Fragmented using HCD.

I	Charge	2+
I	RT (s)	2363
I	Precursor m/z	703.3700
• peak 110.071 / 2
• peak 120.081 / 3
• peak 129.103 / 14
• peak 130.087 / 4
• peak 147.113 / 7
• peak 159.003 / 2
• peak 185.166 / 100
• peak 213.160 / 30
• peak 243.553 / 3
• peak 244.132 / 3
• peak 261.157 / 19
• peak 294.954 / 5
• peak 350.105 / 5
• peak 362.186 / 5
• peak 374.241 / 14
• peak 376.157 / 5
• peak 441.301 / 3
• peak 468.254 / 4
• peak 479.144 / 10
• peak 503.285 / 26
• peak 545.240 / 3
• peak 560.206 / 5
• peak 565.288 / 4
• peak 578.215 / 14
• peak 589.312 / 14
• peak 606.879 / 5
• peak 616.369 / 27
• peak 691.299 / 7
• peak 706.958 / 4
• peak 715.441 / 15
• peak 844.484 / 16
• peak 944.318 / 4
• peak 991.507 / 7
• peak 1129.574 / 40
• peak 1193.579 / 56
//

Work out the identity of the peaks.
147.113 y1 +K; 261.157 y2 +N; 374.241 y3 +L; 503.285 y4 +E; 616.369 y5 +I; 715.441 y6 +V; 844.484 y7 +E; 1193.579 y10 +SDM(ox); 213.160 b2 +VI; 691.299 b6; 129.103 y1-H2O; 130.087 y1-NH3; 244.132 y2-NH3; 1129.574 y10-CH4SO; 185.166 a2; 350.105 internal SDM(ox); 376.157 internal M(ox)EV; 479.144 internal SDM(ox)E

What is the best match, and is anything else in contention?
* VISDM(ox)EVIELNK	0.99